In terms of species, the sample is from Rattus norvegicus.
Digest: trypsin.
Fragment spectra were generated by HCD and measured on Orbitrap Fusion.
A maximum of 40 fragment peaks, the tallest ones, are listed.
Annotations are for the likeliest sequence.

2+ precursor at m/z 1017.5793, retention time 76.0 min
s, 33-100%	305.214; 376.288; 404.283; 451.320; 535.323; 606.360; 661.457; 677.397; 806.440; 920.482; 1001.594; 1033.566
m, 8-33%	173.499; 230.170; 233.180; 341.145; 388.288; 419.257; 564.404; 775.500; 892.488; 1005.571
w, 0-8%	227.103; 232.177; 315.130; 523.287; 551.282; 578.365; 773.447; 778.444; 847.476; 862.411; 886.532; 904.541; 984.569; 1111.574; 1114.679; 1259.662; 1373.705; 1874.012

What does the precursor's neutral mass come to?
Neutral mass = 2 × (m/z − 1.00728) = 2033.144 Da.

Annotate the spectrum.
b6 920.48, y3 661.46, y6 1001.59, b1 404.28, y1 451.32, b7 1033.57, b3 606.36, b2 535.32, b5 806.44, b4 677.40, intact tag 305.21, a1 376.29, y4 775.50, a7 1005.57, internal-PEN 341.15, a6 892.49, y2 564.40, y5-H2O 886.53, b9 1259.66, internal-PE 227.10, y5 904.54, y6-NH3 984.57, internal-PENPL 551.28, y7 1114.68, a5 778.44, b10 1373.71, a3 578.37, internal-AEN 315.13

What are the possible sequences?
{"[+304.2071]-VMAAENIPENPLK[+304.2071]": "confident"}

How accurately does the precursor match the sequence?
Calculation gives m/z 1017.5811, hence an error of -1.8 ppm.

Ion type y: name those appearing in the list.
y1, y2, y3, y4, y5, y6 and y7.

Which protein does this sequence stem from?
Signal transducer and activator of transcription 1 (Stat1, A0A0G2JX93), residues 1051 to 1063; the same sequence is also encoded elsewhere (other genes: 1).